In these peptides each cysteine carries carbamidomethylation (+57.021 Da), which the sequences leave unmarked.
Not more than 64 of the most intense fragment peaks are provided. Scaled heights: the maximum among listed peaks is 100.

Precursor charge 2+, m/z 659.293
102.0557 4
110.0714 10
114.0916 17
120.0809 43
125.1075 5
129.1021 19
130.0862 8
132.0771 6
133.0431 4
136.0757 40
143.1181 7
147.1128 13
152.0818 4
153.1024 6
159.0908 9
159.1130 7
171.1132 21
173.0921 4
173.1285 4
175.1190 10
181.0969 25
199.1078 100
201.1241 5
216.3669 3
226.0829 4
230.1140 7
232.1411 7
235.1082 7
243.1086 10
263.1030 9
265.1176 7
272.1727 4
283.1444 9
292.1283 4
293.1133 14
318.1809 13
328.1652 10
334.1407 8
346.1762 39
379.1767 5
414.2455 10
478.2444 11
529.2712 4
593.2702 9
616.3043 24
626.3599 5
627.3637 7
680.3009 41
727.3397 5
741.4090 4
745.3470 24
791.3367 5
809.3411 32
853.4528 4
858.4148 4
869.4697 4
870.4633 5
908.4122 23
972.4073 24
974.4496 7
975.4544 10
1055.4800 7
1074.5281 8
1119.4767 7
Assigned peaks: imm(E) = 102.0557 | a1 = 114.0916 | imm(F) = 120.0809 | imm(Y) = 136.0757 | a2 = 171.1132 | y1 = 175.1190 | b2-H2O = 181.0969 | b2 = 199.1078 | y2 = 232.1411 | int. YE-CO = 265.1176 | int. YE = 293.1133 | a3 = 318.1809 | b3-H2O = 328.1652 | b3 = 346.1762 | y3 = 379.1767 | y4-CH4SO = 414.2455 | y4 = 478.2444 | y5-CH4SO = 529.2712 | y5 = 593.2702 | y6-CH4SO = 616.3043 | y6 = 680.3009 | y7-CH4SO = 745.3470 | y7-H2O = 791.3367 | y7 = 809.3411 | y8-CH4SO = 908.4122 | y8 = 972.4073 | y9-CH4SO = 1055.4800 | y9 = 1119.4767
Possible peptides: {"[+42.0106]-VGFYESDVM[+15.9949]GR": "85%", "something unlisted": "15%"}
Modifications: acetylation on the N-terminus and oxidation on M9; Calculated monoisotopic mass: 1316.5707 Da; Matched intensity: 71%; Bond coverage: 9 of 10; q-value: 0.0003; Protein: Alpha-2-macroglobulin (A2M, P01023)

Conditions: The sample originates from Homo sapiens. Proteins were cut into peptides with trypsin. Analysis was carried out on Q Exactive HF.